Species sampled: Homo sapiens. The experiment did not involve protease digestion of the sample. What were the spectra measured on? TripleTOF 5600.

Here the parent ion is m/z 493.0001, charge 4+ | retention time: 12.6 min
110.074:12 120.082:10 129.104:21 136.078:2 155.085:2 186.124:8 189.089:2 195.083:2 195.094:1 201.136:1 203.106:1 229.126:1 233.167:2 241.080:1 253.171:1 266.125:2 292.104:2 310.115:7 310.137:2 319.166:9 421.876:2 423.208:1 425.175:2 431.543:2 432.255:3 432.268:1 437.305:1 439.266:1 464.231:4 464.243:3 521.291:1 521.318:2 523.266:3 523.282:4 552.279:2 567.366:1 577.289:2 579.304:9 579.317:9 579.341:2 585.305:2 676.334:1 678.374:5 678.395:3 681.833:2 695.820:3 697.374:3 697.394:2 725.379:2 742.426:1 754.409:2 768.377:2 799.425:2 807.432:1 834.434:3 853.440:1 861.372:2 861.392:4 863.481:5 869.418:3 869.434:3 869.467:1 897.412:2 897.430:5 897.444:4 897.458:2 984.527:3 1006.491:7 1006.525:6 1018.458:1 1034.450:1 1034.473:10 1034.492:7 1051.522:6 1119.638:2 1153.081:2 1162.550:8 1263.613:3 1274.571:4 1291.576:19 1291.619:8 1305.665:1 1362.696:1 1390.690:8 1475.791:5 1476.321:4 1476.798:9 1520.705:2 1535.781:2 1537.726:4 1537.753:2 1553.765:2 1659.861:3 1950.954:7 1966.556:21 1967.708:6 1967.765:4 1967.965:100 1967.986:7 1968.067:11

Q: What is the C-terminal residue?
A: D (aspartate).

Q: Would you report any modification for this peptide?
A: No modifications to list.

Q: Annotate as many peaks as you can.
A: 110.074 [imm H]; 120.082 [imm F]; 292.104 [b3-H2O]; 310.115 [b3]; 319.166 [y3]; 464.231 [b12^3]; 464.243 [y16^4]; 521.291 [internal-HLNR]; 579.317 [y5]; 678.374 [y6]; 807.432 [y7]; 869.434 [a8]; 897.430 [b8]; 1006.491 [a9]; 1034.492 [b9]; 1162.550 [b10]; 1274.571 [b11-NH3]; 1291.576 [b11]; 1520.705 [b13-NH3]; 1537.726 [b13]; 1659.861 [y14]

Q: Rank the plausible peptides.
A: DGHLNRGFHQEVFLGKD
Certainty: very high